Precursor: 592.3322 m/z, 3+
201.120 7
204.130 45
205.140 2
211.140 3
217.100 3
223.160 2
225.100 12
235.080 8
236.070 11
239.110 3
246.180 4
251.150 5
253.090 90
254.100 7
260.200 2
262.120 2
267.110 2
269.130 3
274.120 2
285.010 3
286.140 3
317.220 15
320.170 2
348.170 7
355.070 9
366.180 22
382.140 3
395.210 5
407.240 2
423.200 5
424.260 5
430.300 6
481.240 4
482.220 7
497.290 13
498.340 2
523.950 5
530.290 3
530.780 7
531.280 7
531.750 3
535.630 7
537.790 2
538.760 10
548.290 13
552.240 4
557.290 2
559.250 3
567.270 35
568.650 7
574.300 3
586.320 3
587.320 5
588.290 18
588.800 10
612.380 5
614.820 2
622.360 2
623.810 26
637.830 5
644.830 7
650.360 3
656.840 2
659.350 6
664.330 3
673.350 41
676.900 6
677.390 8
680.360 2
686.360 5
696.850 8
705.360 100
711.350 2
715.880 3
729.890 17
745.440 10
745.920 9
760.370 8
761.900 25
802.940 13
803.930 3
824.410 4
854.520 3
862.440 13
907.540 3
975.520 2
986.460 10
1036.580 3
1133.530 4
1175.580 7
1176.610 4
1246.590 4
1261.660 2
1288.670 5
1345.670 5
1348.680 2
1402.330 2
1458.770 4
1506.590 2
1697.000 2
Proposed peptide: AVDHENVRPDIVLLGK
Probability: 99%
Molecular formula: C78H131N23O24; Calculated monoisotopic mass: 1773.9737 Da; Mass error: +0.6 ppm; Intensity explained: 26%; Backbone bonds with an ion: 10 of 15; Source protein: Ornithine aminotransferase, mitochondrial (Oat, P04182); Position in protein: 277-292; Taxon: Rattus norvegicus; Neutral mass: 1773.975 Da; Cleavage: one end was not made by the enzyme; Stretches of unproven order: N6-R8, P9-D10, L14-K16
Identified fragments: y3 at 317.220, y4 at 430.300, y8 at 854.520, y11^2 at 612.380, y12^2 at 676.900, y13^2 at 745.440, y13^3 at 497.290, y14^2 at 802.940, y14^3 at 535.630, y15^3 at 568.650, b3 at 286.140, b4 at 423.200, b5 at 552.240, b10 at 1133.530, b10^2 at 567.270, b11^2 at 623.810, b12 at 1345.670, b12^2 at 673.350, b13 at 1458.770, b13^2 at 729.890, b12-H2O^2 at 664.330, prec-H2O^3 at 586.320

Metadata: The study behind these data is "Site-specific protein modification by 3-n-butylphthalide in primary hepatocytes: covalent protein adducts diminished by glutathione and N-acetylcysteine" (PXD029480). Species sampled: Rattus norvegicus. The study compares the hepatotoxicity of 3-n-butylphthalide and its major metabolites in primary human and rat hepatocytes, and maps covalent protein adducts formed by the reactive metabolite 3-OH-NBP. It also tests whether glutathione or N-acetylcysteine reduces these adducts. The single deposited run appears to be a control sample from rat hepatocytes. The digesting enzyme was trypsin. Instrument | Q Exactive HF-X.